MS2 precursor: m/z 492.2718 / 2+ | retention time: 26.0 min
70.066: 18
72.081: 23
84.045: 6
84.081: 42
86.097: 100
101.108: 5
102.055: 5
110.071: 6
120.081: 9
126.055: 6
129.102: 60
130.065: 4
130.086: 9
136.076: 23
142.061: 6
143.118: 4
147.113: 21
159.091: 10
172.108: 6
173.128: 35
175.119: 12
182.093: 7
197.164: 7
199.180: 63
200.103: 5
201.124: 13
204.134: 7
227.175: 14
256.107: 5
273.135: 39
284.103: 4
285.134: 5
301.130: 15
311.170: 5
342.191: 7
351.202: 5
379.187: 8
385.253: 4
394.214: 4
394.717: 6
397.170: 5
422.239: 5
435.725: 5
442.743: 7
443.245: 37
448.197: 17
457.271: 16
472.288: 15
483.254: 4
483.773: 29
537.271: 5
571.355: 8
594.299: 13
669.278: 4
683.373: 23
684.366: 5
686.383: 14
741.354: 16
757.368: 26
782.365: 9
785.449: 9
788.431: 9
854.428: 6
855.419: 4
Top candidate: LIYHFYK, probability 95%
Mods: none
Chemical formula: C51H70N10O10
Calculated monoisotopic mass: 982.5276 Da
Mass error: +1.4 ppm
Intensity explained: 46%
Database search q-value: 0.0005
Neutral mass: 982.529 Da
Residues the ladder does not order: H4-Y6
Assigned peaks: 86.097 (Imm-L/I); 199.180 (a(2)); 129.102 (y(1)-H2O); 84.081 (Imm-K-NH3); 757.368 (y(5)); 136.076 (Imm-Y); 147.113 (y(1)); 448.197 (int(YHF)); 227.175 (b(2)); 594.299 (y(4)); 130.086 (y(1)-NH3); 120.081 (Imm-F); 379.187 (y(5)++); 110.071 (Imm-H); 435.725 (y(6)++); 101.108 (Imm-K)

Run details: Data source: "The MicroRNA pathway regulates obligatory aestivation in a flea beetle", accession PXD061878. The biological source of the sample is Psylliodes chrysocephalus. Conditions of this sample: material: whole body, adult females (pool of 4). Enzymatic digestion was performed using trypsin. These are HCD spectra acquired on Q Exactive.